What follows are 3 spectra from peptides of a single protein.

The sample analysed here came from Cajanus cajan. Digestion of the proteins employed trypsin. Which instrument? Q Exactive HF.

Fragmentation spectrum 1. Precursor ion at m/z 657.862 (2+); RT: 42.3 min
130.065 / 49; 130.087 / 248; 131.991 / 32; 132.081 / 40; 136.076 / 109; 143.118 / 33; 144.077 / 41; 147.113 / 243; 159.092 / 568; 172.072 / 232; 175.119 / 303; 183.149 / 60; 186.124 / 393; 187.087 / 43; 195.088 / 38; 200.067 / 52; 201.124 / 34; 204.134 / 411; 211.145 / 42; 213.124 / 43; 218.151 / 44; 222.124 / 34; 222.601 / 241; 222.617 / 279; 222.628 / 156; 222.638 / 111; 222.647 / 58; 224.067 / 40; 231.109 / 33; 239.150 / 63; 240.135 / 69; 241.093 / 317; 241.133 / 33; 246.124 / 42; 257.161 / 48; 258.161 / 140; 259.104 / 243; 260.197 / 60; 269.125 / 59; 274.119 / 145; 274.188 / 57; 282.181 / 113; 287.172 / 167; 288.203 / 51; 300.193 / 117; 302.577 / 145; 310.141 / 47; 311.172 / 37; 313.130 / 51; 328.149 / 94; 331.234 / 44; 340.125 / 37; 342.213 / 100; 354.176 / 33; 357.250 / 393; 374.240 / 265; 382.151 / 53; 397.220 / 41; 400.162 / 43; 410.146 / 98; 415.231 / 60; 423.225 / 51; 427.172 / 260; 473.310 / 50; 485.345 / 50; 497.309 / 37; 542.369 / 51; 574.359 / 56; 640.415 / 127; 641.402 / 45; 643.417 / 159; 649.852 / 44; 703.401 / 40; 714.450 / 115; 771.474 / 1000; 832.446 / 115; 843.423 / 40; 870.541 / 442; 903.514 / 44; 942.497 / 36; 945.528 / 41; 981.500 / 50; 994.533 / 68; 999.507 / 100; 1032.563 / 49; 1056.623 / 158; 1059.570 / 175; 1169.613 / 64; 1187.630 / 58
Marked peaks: 771.474 y8, 159.092 Imm-W, 870.541 y9, 186.124 internal GK, 357.250 y3, 241.093 b3-H2O, 427.172 b4-H2O, 130.087 y1-NH3, 147.113 y1, 259.104 b3, 172.072 b2, 287.172 internal TGK, 643.417 y6, 1056.623 y10, 274.119 internal SW, 714.450 y7, 260.197 y2, 183.149 internal PL-CO, 542.369 y5, 485.345 y4, 211.145 internal PL, 246.124 internal SW-CO, 144.077 a2, 231.109 a3
Top hit: NGSWVGATGKPLK
Estimated probability: 99%

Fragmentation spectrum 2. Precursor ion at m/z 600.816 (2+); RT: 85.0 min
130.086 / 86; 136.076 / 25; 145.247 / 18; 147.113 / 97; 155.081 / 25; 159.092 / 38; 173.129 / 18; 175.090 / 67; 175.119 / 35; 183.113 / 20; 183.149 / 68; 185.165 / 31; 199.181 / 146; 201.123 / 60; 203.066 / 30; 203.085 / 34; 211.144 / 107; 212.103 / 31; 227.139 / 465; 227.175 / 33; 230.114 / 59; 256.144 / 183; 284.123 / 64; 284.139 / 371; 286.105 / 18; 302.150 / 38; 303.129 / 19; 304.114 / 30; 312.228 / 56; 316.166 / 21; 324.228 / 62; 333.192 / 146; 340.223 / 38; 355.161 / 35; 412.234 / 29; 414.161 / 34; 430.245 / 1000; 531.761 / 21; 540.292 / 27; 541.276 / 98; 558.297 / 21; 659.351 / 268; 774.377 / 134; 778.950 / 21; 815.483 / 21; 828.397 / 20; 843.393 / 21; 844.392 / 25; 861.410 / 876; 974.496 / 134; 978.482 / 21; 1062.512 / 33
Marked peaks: 430.245 y3, 861.410 y7, 227.139 b2, 284.139 internal PW, 659.351 y5, 256.144 internal PW-CO, 199.181 internal LI-CO, 333.192 y2, 974.496 y8, 774.377 y6, 541.276 y4-NH3, 147.113 y1, 130.086 y1-NH3, 201.123 internal IS, 230.114 internal TQ, 312.228 a3, 159.092 Imm-W, 340.223 b3, 227.175 internal LI, 212.103 internal TQ-H2O, 203.066 internal SD, 304.114 internal SDT, 412.234 y3-H2O, 540.292 y4-H2O, 843.393 y7-H2O, 558.297 y4, 316.166 y2-NH3, 183.113 internal IS-H2O, 173.129 internal IS-CO, 286.105 internal SDT-H2O
Top hit: [Acetyl]-ALISDTQPWK
Estimated probability: 99%

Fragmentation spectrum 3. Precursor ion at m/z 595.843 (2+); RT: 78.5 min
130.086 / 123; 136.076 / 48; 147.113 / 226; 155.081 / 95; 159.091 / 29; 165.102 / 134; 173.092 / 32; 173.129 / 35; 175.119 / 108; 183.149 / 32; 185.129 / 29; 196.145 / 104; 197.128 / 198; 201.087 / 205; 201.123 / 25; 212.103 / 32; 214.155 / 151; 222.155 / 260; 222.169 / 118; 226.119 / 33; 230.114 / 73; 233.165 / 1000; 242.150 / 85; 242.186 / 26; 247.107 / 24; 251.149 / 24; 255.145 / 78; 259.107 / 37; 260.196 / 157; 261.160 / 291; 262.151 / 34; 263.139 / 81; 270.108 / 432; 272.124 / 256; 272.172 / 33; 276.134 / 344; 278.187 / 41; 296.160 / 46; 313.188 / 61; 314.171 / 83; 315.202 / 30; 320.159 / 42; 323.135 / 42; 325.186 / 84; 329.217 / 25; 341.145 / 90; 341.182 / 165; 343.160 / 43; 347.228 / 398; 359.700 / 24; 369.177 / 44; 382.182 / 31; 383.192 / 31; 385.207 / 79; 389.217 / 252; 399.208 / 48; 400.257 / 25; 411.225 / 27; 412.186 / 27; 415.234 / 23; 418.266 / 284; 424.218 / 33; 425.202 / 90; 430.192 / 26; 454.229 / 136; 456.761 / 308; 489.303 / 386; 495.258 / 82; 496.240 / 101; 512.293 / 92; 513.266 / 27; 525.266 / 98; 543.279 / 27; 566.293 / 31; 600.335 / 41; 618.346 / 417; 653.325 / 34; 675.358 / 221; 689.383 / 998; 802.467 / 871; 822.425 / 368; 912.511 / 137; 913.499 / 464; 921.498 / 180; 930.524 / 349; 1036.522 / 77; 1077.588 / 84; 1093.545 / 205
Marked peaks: 233.165 a2, 689.383 y7, 802.467 y8, 913.499 y9-NH3, 618.346 y6, 347.228 y3, 489.303 y5, 930.524 y9, 276.134 internal FQ, 456.761 y9-H2O^2, 261.160 b2, 418.266 y4, 272.124 internal AEA, 389.217 b3, 147.113 y1, 201.087 internal AE, 260.196 y2, 214.155 internal QL-CO, 912.511 y9-H2O, 130.086 y1-NH3, 242.150 internal QL, 1077.588 y10, 314.171 internal LAE, 385.207 internal LAEA, 230.114 internal AAS, 313.188 internal QLA, 296.160 internal LAE-H2O, 343.160 internal AEAA, 600.335 y6-H2O, 173.129 internal SL-CO, 173.092 internal AE-CO, 212.103 internal AAS-H2O, 185.129 internal LA, 242.186 y2-H2O, 201.123 internal SL, 329.217 y3-H2O, 400.257 y4-H2O
Top hit: LFQLAEAASLK
Estimated probability: 99%

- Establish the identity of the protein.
  Glucose-6-phosphate isomerase (KK1_019183, A0A151TC03).

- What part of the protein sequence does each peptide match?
  ALISDTQPWK (2-11), LFQLAEAASLK (62-72), NGSWVGATGKPLK (132-144).

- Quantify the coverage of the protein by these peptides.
  Residue count: 34 covered of 547 total (6%).